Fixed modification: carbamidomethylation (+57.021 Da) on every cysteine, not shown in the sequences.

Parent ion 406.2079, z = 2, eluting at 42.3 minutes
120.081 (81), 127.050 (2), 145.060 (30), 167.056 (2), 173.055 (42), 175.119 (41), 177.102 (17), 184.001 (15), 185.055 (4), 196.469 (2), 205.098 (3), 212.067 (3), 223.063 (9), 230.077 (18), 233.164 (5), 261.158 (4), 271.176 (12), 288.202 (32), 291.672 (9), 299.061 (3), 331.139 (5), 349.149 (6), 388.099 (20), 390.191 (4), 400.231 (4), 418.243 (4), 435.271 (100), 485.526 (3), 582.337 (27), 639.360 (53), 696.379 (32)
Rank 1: DGDVHIR
P(correct): 90%
Chemical formula: C33H54N12O12; Calculated monoisotopic mass: 810.3984 Da; Error: +3.5 ppm; Explained intensity: 41%; Bond coverage: 4 of 6; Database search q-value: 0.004; Protein: ATP-dependent RNA helicase DHX30 (DHX30, Q7L2E3); Precursor neutral mass: 810.401 Da; Termini: one end was not made by the enzyme
Marked peaks:
120.081 81 none
127.050 2 none
145.060 30 a2
167.056 2 none
173.055 42 b2
175.119 41 y1
177.102 17 none
184.001 15 none
185.055 4 none
196.469 2 none
205.098 3 none
212.067 3 none
223.063 9 none
230.077 18 none
233.164 5 none
261.158 4 none
271.176 12 y2-17
288.202 32 y2
291.672 9 none
299.061 3 none
331.139 5 none
349.149 6 none
388.099 20 none
390.191 4 none
400.231 4 none
418.243 4 none
435.271 100 none
485.526 3 none
582.337 27 none
639.360 53 y5
696.379 32 y6

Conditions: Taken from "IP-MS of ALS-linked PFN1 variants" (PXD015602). The biological material was derived from Homo sapiens. Cleavage enzyme: trypsin. Acquisition: HCD on Q Exactive.